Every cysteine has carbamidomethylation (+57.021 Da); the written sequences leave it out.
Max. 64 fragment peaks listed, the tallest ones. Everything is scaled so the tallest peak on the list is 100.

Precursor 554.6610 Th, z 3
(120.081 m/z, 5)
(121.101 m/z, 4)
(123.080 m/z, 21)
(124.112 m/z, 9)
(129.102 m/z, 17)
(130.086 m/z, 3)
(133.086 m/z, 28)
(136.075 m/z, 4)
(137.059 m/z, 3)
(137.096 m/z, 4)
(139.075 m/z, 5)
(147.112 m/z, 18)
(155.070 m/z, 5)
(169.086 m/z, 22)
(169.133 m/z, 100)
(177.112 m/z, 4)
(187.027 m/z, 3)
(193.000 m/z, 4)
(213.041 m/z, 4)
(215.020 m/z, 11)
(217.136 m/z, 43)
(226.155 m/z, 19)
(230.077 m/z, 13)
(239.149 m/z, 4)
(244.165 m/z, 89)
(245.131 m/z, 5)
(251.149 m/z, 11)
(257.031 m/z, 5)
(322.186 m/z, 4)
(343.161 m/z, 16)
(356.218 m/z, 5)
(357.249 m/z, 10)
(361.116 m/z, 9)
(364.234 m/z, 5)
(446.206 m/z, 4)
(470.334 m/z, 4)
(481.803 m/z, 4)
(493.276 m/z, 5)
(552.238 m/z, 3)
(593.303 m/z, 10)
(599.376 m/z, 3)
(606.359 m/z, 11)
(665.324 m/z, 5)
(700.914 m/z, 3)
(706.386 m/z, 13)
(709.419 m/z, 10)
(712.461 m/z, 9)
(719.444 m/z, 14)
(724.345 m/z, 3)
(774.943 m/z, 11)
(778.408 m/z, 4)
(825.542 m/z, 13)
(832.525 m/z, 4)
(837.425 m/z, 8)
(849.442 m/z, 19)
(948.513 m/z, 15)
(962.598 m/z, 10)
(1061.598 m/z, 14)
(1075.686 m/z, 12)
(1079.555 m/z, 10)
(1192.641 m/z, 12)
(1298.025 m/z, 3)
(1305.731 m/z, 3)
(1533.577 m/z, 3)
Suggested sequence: LMNDILHLIEILPK - 99%
Modified residues: none | Chemical formula: C77H132N18O20S | Monoisotopic mass: 1660.9586 Da | Precursor mass error: +1.5 ppm | Share of listed intensity explained: 45% | Backbone bonds with an ion: 11 of 13 | Protein: Fatty aldehyde dehydrogenase HFD1 (HFD1, Q04458)
Assignments:
m/z 244.17: y2
m/z 217.14: a2
m/z 226.16: y2-H2O
m/z 147.11: y1
m/z 129.10: y1-H2O
m/z 343.16: internal NDI
m/z 825.54: y7
m/z 1192.64: b10
m/z 1075.69: y9
m/z 774.94: y13 2+
m/z 962.60: y8
m/z 357.25: y3
m/z 709.42: y12 2+
m/z 361.12: internal MND
m/z 712.46: y6
m/z 837.43: b7
m/z 356.22: internal LIE
m/z 245.13: b2
m/z 364.23: internal ILH
m/z 493.28: internal HLIE
m/z 481.80: y8 2+
m/z 470.33: y4
m/z 130.09: y1-NH3
m/z 599.38: y5
m/z 1305.73: b11

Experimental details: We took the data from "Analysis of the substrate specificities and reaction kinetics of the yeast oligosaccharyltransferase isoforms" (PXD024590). The sample was sourced from Saccharomyces cerevisiae. Sample conditions: strain: BY4742 derivative; material: purified oligosaccharyltransferase complex; genotype: OST3 complex only (ost6 deletion, OST3 overexpression, OST4-1D4 tag); extract: tryptic peptides, EndoH deglycosylated. The digesting enzyme was trypsin. Tandem mass spectra were obtained on Q Exactive by means of HCD fragmentation.